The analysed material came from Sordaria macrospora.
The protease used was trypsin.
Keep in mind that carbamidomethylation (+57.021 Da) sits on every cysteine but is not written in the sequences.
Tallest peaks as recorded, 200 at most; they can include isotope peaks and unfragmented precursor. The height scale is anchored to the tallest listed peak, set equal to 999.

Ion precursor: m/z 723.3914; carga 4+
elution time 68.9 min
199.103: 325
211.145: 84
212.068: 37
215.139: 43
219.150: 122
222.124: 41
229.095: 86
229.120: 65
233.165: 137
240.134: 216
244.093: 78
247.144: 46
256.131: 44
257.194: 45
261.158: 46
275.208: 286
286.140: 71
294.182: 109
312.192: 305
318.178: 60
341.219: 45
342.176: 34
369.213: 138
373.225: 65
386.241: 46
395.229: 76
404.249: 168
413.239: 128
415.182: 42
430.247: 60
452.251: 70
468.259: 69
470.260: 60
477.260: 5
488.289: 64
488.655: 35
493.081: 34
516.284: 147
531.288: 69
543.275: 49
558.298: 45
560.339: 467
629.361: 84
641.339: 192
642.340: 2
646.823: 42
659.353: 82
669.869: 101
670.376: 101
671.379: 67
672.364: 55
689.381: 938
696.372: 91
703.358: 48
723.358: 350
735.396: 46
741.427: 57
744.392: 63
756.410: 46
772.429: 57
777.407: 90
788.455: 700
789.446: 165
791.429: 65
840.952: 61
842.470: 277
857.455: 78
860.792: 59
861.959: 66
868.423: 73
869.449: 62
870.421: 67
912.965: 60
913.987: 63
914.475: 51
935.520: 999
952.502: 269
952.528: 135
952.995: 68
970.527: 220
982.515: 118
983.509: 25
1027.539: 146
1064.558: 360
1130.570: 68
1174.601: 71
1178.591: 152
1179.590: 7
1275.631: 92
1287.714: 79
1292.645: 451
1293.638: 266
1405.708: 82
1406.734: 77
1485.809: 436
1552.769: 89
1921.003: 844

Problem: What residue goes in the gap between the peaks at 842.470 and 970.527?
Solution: Gap of 128.057 observed, consistent with residue mass 128.059 for glutamine (Q).

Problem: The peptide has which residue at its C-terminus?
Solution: K, that is, lysine.

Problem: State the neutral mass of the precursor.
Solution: 2889.536 Da, calculated as (m/z − 1.00728) × 4.

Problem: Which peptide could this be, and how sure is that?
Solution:
1) TPITGPFKQPTGLFINNEFVEGVEKK (99%)

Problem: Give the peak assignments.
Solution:
211.145 → int PI
215.139 → int IT
219.150 → int FV-CO
229.095 → int NN
229.120 → int VE
233.165 → int LF-CO
244.093 → int NE
247.144 → int FV
256.131 → int TGP
261.158 → int LF
275.208 → y2
286.140 → int VEG
294.182 → b3-H2O
312.192 → b3
318.178 → int GLF
342.176 → int INN
369.213 → int PITG
373.225 → int PFK
386.241 → y3-H2O
395.229 → b4-H2O
404.249 → y3
413.239 → b4
415.182 → int EGVE
430.247 → int GPFK
452.251 → b5-H2O
468.259 → y8++
470.260 → b5
477.260 → b9-NH3++
488.289 → int LFIN
516.284 → int PTGLF
560.339 → y5
629.361 → int PTGLFI
646.823 → y11++
669.869 → b13++
670.376 → b13++ iso1
672.364 → y6-NH3
689.381 → y6
696.372 → b7-H2O
703.358 → y12++
788.455 → y7
791.429 → b15-NH3++
842.470 → b8
861.959 → y15++
913.987 → b17++
935.520 → y8
952.502 → y17-NH3++
952.528 → b9-H2O
970.527 → b9
1064.558 → y9
1178.591 → y10
1179.590 → y10 iso1
1275.631 → y11-NH3
1292.645 → y11
1293.638 → y11 iso1
1405.708 → y12
1485.809 → b14
1921.003 → y17

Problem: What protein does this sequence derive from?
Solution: Aldehyde dehydrogenase (SMACR_08869, A0A8S8ZEQ2), residues 11 to 36.

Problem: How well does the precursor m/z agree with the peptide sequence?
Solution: Since the calculated m/z is 723.3892, the error works out to +3.1 ppm.

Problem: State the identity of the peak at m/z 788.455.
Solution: Ion: y7. m/z: 788.455. Corresponds to the last 7 residues (VEGVEKK), charge 1+.

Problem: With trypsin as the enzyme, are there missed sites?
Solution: n = 2; after K8 and K25.